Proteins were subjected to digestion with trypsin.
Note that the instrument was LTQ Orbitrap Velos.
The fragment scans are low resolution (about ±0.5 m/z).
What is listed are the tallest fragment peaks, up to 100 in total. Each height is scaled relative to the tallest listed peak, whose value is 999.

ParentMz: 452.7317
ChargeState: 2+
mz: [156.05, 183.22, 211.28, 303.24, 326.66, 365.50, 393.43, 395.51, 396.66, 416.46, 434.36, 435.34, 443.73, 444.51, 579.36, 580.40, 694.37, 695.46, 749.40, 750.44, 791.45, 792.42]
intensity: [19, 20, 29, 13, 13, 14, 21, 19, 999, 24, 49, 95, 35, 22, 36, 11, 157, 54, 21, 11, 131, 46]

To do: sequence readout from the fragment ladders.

The precursor appears at m/z 452.7317 with charge 2+; its neutral mass is 903.449 Da.

y series (read from the C-terminus; start 19.018, water plus a proton):
y1 156.05: +137.03 = H
y2 303.24: +147.19 = F
y3 416.46: +113.22 = L/I
y4 579.36: +162.90 = Y
y5 694.37: +115.01 = D
y6 791.45: +97.08 = P
What is left from the last y ion to MH+: 113.01 = L/I

Series: b; read from: N-terminus; start: a proton (1.007):
b2 211.28: +210.27 = a gap that fits L/I + P (order open)
b ion 749.40: +538.12 = a gap, not read here
Last b ion to whole peptide (MH+, less water): 137.05 = H

Matched to LPDYLFH, 903.449 Da calc. Caveat: nothing in these steps tells L from I.

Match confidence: 99%
Peak assignments: {"396.66": "y6²⁺", "694.37": "y5", "791.45": "y6", "695.46": "y5 isotope", "792.42": "y6 isotope", "579.36": "y4", "443.73": "prec-H2O²⁺", "211.28": "b2", "416.46": "y3", "749.40": "b6", "183.22": "a2", "156.05": "y1", "303.24": "y2", "750.44": "b6 isotope", "580.40": "y4 isotope"}